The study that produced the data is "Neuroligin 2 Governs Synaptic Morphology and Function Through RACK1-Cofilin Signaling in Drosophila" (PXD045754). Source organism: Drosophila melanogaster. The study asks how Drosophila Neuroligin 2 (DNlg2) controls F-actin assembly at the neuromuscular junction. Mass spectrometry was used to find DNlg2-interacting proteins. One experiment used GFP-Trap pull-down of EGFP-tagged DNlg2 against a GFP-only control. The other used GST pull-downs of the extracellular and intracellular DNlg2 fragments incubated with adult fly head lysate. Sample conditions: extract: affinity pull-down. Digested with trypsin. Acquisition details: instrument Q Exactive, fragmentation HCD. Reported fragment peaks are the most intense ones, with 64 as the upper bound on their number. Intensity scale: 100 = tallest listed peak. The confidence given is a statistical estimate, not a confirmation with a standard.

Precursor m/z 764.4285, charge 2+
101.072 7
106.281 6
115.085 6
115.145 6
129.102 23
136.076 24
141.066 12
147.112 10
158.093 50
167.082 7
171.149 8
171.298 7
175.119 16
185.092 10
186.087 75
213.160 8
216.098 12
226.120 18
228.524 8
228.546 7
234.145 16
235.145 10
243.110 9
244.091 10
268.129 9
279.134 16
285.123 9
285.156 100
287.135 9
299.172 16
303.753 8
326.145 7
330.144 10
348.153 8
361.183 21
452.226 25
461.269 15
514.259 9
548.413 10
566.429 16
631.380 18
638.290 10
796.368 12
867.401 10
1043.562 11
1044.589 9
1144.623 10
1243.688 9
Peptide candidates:
1. NAVVTGGAGGIGLQVSK, probability 0.90
Formula: C65H114N20O22
Theoretical neutral mass: 1526.8417 Da
Precursor mass error: +0.5 ppm
Intensity explained: 52%
Source protein: Fat body protein 2 (Pdh, Q9VV42)
Residues: 24-40
Taxon: Drosophila melanogaster
Ion assignments: y(1) = 147.112, y(2) = 234.145, y(4) = 461.269, y(6) = 631.380, y(13) = 1144.623, y(14) = 1243.688, b(2) = 186.087, b(3) = 285.156, y(1)-H2O = 129.102, b(3)-NH3 = 268.129, a(2) = 158.093, TGG internal = 216.098, GGAG internal = 243.110, TGGA internal = 287.135, GLQ internal = 299.172, imm. Q = 101.072